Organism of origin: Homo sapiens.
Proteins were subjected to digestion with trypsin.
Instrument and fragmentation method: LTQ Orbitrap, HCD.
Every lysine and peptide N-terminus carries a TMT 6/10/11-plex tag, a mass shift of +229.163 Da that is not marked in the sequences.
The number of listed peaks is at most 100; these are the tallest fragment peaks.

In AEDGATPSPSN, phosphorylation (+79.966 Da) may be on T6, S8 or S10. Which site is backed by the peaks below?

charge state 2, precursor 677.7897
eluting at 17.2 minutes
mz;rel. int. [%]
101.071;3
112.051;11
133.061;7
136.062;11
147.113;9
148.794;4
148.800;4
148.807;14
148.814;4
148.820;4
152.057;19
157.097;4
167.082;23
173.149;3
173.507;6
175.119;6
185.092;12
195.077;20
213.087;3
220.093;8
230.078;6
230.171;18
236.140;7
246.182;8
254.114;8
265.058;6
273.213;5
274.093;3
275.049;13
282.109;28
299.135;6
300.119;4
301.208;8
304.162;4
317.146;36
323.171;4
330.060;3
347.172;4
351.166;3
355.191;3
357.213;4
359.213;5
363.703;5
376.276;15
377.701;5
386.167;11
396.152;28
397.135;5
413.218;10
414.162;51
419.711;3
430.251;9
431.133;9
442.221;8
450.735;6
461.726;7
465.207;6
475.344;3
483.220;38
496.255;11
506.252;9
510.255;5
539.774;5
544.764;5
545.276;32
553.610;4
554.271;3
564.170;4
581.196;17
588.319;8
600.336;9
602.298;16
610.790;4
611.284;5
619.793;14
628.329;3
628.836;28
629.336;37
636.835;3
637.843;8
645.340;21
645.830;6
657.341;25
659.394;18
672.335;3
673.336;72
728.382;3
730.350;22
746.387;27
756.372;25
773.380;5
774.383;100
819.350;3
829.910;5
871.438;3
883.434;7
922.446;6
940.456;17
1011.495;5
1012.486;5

S8 fits y_5 at 581.196, b_6 at 774.383 and b_7 at 871.438; the alternative, T6, fails to. The ion evidence from y_2 at 220.093 and y_3 at 317.146 matches a modified S8 and not a modification on S10. Site assignment: S8 (AEDGATPS[Phospho]PSN).

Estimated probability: 0.99
Annotation: b_6 at 774.383, b_5 at 673.336, y_5-H3PO4 at 483.220, y_3 at 317.146, b_3 at 545.276, a_6 at 746.387, b_6-H2O at 756.372, a_5 at 645.340, tag ion at 230.171, b_8-H3PO4 at 940.456, y_5 at 581.196, b_4 at 602.298, y_4-H3PO4 at 386.167, b_2 at 430.251, y_2 at 220.093, b_1 at 301.208, y_1 at 133.061, y_3-H2O at 299.135, a_1 at 273.213, y_5-NH3 at 564.170, y_3-NH3 at 300.119, b_7 at 871.438